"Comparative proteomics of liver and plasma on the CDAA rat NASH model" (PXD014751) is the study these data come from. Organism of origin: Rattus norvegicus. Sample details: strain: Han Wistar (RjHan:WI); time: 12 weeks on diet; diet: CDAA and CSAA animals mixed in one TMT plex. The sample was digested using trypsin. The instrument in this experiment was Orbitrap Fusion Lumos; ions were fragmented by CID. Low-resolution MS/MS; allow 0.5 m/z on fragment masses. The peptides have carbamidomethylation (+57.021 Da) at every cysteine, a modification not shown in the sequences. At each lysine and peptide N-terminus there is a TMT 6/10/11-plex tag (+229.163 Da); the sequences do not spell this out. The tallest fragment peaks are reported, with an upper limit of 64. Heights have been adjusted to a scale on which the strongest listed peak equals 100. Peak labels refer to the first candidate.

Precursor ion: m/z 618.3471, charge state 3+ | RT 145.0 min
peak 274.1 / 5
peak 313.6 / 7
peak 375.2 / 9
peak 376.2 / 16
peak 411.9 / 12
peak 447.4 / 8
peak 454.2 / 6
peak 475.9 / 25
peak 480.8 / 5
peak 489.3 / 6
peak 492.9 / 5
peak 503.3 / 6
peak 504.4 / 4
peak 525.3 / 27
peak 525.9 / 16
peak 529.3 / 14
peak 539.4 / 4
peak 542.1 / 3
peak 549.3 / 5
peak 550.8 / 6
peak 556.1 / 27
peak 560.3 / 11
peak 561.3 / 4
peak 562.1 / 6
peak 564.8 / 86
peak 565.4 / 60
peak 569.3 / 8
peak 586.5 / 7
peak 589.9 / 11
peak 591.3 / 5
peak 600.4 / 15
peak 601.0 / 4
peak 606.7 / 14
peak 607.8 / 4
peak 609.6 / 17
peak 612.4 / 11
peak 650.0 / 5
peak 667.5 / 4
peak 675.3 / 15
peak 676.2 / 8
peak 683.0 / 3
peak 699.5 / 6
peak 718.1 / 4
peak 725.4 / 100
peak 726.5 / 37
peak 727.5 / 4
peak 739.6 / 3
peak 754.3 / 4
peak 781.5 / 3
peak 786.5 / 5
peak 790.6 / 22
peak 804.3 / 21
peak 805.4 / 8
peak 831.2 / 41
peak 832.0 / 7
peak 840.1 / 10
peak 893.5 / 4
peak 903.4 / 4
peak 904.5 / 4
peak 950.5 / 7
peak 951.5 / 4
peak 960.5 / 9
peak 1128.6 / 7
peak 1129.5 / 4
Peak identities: 274.1 = y2 +VR, 375.2 = y3 +T, 503.3 = y4 +Q, 560.3 = y5 +G, 675.3 = y6 +D, 804.3 = y7 +E, 903.4 = y8 +V, 960.5 = y9 +G, 480.8 = y9++, 1128.6 = y11 +PA, 564.8 = y11++, 529.3 = b3 +VTV, 725.4 = b5 +PV, 411.9 = b6++ +P, 893.5 = b7 +A, 447.4 = b7++, 475.9 = b8++ +G, 525.3 = b9++ +V, 589.9 = b10++ +E, 790.6 = b14++, 840.1 = b15++ +V, 786.5 = y7-H2O, 831.2 = b15-H2O++, 612.4 = prec-H2O+++, 561.3 = y5 iso1, 676.2 = y6 iso1, 726.5 = b5 iso1, 805.4 = y7 iso1, 1129.5 = y11 iso1
Peptide: VTVPVPAGVEDGQTVR
Confidence in the match: 99%
PTMs: only the fixed ones
Calculated monoisotopic mass: 1852.0257 Da
Mass error: -3.4 ppm
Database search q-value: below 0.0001
Observed mass: 1852.019 Da